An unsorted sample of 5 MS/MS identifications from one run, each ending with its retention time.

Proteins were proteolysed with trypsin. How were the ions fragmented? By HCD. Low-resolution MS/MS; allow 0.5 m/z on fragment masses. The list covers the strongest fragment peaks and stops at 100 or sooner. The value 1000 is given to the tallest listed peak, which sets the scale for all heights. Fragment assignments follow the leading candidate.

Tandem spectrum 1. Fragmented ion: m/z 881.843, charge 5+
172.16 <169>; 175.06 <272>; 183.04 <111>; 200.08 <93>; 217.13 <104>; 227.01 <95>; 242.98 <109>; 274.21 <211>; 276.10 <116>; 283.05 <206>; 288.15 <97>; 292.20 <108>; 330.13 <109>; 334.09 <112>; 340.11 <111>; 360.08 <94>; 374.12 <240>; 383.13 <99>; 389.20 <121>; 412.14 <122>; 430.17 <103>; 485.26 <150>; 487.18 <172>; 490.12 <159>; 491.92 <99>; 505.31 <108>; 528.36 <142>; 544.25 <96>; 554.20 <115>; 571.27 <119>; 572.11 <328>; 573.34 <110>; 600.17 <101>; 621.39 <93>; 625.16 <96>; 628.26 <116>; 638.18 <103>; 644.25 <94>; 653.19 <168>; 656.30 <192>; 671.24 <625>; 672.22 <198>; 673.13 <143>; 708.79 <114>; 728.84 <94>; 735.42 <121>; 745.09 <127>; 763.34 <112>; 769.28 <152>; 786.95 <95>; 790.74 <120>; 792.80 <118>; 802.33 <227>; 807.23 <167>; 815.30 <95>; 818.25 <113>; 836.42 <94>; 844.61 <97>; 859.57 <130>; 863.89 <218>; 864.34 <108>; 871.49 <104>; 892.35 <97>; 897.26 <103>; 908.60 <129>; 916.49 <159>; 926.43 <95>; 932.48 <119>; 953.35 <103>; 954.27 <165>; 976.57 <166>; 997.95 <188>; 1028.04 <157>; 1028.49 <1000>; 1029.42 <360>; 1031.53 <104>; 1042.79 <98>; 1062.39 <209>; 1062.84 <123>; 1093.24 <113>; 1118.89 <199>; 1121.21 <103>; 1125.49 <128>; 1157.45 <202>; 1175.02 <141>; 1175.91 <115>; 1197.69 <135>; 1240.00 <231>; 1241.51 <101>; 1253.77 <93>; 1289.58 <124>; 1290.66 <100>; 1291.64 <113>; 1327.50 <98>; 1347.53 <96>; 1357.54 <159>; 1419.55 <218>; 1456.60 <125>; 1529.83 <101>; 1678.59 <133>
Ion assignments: 175.06 [y1 +R], 383.13 [y3 +AH], 818.25 [y6 +C(cam)QF], 1028.49 [y8 +PI], 1357.54 [y11 +NSK], 1456.60 [y12 +V], 1289.58 [y21^2], 1419.55 [y23^2 +FL], 1678.59 [y27^2], 572.11 [b5], 671.24 [b6 +V], 953.35 [b9 +PGQ], 554.20 [b5-H2O], 653.19 [b6-H2O], 807.23 [b8-H2O], 1197.69 [b11 or b21-H2O^2], 672.22 [b6 iso1], 1029.42 [y8 iso1]
Candidates:
  HTDAFVPGQPFELQFLVLENEYQVFVNSKPIC(cam)QFAHR [high]
Elution time: 101.7 minutes

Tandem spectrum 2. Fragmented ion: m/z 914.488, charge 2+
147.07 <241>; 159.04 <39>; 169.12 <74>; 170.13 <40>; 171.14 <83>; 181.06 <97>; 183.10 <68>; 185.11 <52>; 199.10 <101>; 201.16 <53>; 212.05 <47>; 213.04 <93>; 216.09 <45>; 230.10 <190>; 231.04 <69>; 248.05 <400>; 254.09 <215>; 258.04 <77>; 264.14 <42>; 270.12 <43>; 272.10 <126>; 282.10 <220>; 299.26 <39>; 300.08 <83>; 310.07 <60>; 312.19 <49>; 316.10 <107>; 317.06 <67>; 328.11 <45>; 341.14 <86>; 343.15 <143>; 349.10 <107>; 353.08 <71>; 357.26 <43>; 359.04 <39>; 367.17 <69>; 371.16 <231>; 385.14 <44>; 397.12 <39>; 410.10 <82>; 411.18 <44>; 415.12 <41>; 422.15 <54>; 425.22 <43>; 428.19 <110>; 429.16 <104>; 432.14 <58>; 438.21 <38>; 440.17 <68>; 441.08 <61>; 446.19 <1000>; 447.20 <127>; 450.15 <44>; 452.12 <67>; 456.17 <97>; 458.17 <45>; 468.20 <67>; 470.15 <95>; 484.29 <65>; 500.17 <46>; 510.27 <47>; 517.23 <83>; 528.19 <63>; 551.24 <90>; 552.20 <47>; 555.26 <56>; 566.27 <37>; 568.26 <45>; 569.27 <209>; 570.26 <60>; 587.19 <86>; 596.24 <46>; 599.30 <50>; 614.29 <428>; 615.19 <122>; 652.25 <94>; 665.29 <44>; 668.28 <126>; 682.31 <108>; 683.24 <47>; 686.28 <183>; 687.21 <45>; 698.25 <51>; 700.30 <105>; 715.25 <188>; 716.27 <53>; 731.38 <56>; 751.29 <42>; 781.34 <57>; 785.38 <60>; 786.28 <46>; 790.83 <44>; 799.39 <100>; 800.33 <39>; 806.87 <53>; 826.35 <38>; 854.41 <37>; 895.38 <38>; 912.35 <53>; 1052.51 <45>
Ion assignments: 147.07 [y1 +Q], 248.05 [y2 +T], 349.10 [y3 +T], 446.19 [y4 +P], 517.23 [y5 +A], 614.29 [y6 +P], 715.25 [y7 +T], 201.16 [b2 +LS], 272.10 [b3 +A], 371.16 [b4 +V], 484.29 [b5 +I], 700.30 [b7 +SE], 799.39 [b8 +V], 230.10 [y2-H2O], 428.19 [y4-H2O], 500.17 [y5-NH3], 596.24 [y6-H2O], 698.25 [y7-NH3], 826.35 [y8-NH3], 912.35 [y9-H2O], 183.10 [b2-H2O], 254.09 [b3-H2O], 353.08 [b4-H2O], 682.31 [b7-H2O], 781.34 [b8-H2O], 343.15 [a4], 456.17 [a5], 447.20 [y4 iso1], 615.19 [y6 iso1], 683.24 [b7-H2O iso1], 716.27 [y7 iso1], 800.33 [b8 iso1]
Candidates:
  LSAVISEVVSQTPAPTTQ [high]
Elution time: 63.4 minutes

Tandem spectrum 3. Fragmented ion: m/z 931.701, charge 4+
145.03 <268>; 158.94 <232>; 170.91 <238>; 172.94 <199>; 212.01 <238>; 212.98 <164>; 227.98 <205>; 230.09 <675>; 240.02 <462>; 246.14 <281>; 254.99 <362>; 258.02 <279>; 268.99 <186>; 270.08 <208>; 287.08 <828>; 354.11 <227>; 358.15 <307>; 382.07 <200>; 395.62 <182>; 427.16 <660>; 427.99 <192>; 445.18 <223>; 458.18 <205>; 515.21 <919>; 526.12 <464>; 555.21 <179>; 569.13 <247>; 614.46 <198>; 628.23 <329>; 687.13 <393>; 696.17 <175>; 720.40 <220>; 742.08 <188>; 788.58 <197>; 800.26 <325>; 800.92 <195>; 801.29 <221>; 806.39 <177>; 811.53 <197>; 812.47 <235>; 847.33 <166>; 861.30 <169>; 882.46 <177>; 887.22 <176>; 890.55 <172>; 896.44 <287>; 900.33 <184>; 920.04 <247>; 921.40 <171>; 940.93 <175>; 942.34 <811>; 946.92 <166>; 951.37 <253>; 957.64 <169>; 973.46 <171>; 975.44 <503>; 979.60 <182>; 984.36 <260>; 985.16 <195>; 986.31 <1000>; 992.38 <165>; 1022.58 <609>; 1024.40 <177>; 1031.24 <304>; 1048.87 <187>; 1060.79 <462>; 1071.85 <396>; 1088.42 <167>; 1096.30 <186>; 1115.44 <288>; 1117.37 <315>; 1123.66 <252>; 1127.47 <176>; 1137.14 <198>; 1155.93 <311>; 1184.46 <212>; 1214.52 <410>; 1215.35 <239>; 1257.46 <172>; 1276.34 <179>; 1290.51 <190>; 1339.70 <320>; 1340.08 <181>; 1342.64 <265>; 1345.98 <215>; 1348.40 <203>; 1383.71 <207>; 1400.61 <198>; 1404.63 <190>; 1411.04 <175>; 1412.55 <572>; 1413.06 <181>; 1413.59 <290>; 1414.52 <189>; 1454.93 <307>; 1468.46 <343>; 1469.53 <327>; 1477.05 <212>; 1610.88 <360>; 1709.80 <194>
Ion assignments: 246.14 [y2 +VK], 458.18 [y4 +PD], 515.21 [y5 +G], 687.13 [y7 +GD], 800.26 [y8 +L], 986.31 [y10 +GE], 1115.44 [y11 +E], 1214.52 [y12 +V], 1342.64 [y13 +K], 1412.55 [y26^2], 942.34 [y26^3], 1477.05 [y27^2 +E], 1060.79 [y29^3 +VQ], 172.94 [b1 +(carb)-E], 230.09 [b2 +G], 287.08 [b3 +G], 358.15 [b4 +A], 445.18 [b5 +S], 900.33 [b9], 1127.47 [b21^2], 975.44 [b27^3], 212.01 [b2-H2O], 268.99 [b3-H2O], 427.16 [b5-H2O], 526.12 [b6-H2O], 145.03 [a1], 427.99 [b5-H2O iso1], 1215.35 [y12 iso1]
Candidates:
  (carb)-EGGASVVQEPELEGSRQELDVEKVEGELGDGPDVK [fairly high]
Elution time: 66.6 minutes

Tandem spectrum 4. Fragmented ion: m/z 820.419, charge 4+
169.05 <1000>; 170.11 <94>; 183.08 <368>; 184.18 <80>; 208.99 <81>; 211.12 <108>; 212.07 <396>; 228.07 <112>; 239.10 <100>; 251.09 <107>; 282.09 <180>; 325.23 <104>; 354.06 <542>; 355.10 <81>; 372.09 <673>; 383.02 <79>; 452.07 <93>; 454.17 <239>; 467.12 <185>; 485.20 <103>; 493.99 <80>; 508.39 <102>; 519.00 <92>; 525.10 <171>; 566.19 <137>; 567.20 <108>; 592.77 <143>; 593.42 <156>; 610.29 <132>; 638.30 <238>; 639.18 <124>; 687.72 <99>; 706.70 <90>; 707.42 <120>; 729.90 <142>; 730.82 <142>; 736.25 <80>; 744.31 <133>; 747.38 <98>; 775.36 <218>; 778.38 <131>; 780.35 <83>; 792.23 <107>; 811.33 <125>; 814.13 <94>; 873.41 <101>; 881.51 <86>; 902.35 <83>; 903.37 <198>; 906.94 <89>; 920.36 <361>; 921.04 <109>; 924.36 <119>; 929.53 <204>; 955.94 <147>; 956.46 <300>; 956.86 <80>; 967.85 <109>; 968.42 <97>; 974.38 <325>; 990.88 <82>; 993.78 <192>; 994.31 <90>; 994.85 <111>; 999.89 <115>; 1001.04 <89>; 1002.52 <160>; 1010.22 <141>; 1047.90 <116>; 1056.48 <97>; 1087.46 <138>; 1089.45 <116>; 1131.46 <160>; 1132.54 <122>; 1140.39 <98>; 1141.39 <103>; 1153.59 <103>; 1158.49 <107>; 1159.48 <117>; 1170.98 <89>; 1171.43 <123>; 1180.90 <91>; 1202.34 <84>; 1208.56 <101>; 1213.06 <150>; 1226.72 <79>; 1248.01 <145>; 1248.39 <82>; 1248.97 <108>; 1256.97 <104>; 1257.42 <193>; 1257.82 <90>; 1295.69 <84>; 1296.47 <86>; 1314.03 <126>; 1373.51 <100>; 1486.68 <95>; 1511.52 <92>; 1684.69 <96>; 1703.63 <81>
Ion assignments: 372.09 [y3 +HTD], 485.20 [y4 +I], 873.41 [y8], 974.38 [y9 +T], 1087.46 [y10 +L], 1158.49 [y11 +A], 1295.69 [y12 +H], 1511.52 [y14 +SE], 1047.90 [y19^2], 1180.90 [y21^2 +HQ], 169.05 [b2 +AP], 282.09 [b3 +L], 1056.48 [b10], 592.77 [b11^2 +Q], 354.06 [y3-H2O], 467.12 [y4-H2O], 956.46 [y9-H2O], 355.10 [y3-H2O iso1]
Candidates:
  APLPNLEALHQVEIELSEHALTTDTAIHTD [high]
Elution time: 87.3 minutes

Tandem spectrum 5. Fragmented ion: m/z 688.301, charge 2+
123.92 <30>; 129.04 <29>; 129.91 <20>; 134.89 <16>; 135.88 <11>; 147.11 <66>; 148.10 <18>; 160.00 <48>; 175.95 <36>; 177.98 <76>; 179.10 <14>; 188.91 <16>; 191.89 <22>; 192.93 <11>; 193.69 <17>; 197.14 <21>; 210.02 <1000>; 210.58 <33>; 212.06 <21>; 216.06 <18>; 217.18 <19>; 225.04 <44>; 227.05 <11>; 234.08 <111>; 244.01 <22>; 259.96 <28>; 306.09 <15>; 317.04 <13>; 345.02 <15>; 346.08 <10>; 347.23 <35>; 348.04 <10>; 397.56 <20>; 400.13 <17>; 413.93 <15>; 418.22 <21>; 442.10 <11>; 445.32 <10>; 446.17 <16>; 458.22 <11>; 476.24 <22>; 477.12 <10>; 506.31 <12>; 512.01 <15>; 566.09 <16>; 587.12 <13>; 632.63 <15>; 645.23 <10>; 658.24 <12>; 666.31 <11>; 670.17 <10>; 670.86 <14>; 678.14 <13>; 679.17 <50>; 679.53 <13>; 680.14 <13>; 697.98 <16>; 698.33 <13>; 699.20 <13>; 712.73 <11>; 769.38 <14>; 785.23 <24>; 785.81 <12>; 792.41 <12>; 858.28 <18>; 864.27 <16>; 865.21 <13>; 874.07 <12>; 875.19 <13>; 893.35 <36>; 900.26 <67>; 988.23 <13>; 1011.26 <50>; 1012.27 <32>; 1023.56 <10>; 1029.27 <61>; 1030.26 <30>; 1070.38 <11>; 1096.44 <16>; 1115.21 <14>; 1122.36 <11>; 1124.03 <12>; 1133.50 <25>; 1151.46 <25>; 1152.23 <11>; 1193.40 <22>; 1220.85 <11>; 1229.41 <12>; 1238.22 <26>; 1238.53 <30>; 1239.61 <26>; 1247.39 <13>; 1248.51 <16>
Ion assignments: 147.11 [y1 +K], 234.08 [y2 +S], 347.23 [y3 +L], 476.24 [y4 +E], 893.35 [y8], 1151.46 [y10 +EE], 1238.53 [y11 +S], 225.04 [b2 +HS], 785.23 [b7], 900.26 [b8 +D], 1029.27 [b9 +E], 129.04 [y1-H2O], 1133.50 [y10-H2O], 1011.26 [b9-H2O], 197.14 [a2], 679.17 [parent-H2O^2], 1030.26 [b9 iso1], 1239.61 [y11 iso1]
Candidates:
  HSEETNSDELSK [high]
Elution time: 21.2 minutes